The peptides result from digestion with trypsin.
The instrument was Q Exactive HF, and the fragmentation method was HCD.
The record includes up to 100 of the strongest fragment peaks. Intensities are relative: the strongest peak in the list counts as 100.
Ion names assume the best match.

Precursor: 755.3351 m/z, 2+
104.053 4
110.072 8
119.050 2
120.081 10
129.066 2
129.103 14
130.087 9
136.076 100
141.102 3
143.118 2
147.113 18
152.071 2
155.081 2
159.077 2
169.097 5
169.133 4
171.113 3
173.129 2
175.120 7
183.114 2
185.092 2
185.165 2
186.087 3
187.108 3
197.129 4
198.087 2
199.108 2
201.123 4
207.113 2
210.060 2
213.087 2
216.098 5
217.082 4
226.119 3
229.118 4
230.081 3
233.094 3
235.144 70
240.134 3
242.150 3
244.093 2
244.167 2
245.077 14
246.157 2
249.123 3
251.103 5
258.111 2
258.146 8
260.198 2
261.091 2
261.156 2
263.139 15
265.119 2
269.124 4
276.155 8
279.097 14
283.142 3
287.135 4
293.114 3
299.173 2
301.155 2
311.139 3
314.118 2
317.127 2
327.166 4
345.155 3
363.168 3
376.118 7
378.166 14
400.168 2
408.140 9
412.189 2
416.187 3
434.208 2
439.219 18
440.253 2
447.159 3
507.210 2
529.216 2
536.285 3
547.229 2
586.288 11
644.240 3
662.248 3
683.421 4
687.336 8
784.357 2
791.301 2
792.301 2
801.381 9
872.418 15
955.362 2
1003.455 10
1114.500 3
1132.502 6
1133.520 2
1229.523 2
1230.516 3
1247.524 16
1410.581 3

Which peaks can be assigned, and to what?
y(1) at 147.113 | y(2) at 276.155 | y(3) at 439.219 | y(4) at 586.288 | y(5) at 687.336 | y(6) at 801.381 | y(7) at 872.418 | y(8) at 1003.455 | y(9) at 1132.502 | y(10) at 1247.524 | y(11) at 1410.581 | b(2) at 263.139 | b(3) at 378.166 | b(4) at 507.210 | y(1)-H2O at 129.103 | y(1)-NH3 at 130.087 | y(2)-H2O at 258.146 | y(6)-NH3 at 784.357 | y(10)-H2O at 1229.523 | a(2) at 235.144 | int(AN) at 186.087 | int(NT-H2O) at 198.087 | int(NT) at 216.098 | int(DE-CO) at 217.082 | int(EM-CO) at 233.094 | int(DE) at 245.077 | int(TF) at 249.123 | int(YD-CO) at 251.103 | int(EM) at 261.091 | int(YE-CO) at 265.119 | int(ANT-H2O) at 269.124 | int(YD) at 279.097 | int(ANT) at 287.135 | int(YE) at 293.114 | int(FY) at 311.139 | int(MAN) at 317.127 | int(NTF-H2O) at 345.155 | int(NTF) at 363.168 | int(DEM) at 376.118 | int(YDE) at 408.140 | int(TFY) at 412.189 | imm(M) at 104.053 | imm(F) at 120.081 | imm(Y) at 136.076

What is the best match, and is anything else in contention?
VYDEMANTFYEK
Certainty: 99%